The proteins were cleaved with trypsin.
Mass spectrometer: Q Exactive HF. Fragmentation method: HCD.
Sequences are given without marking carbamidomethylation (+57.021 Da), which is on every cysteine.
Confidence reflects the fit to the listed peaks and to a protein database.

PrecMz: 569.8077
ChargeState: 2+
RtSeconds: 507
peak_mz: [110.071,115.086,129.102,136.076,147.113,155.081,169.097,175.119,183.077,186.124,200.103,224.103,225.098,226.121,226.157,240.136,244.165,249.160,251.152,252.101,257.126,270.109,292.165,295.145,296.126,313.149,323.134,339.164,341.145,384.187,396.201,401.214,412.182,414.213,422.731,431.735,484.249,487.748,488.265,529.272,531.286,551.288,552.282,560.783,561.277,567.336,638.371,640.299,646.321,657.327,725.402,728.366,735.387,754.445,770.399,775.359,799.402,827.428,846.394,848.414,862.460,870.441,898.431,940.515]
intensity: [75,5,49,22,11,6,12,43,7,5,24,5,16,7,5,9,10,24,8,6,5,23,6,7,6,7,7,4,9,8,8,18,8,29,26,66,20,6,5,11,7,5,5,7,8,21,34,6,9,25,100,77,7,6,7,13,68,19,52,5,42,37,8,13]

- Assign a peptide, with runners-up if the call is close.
    YIHSAGVVHR (prob. 99%)

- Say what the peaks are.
  110.071: H immonium, 136.076: Y immonium, 175.119: y(1), 225.098: internal HS, 249.160: a(2), 396.201: b(3)-H2O, 414.213: b(3), 422.731: y(8)-H2O 2+, 431.735: y(8) 2+, 567.336: y(5), 638.371: y(6), 725.402: y(7), 728.366: b(7), 862.460: y(8)

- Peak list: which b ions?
  b3 and b7.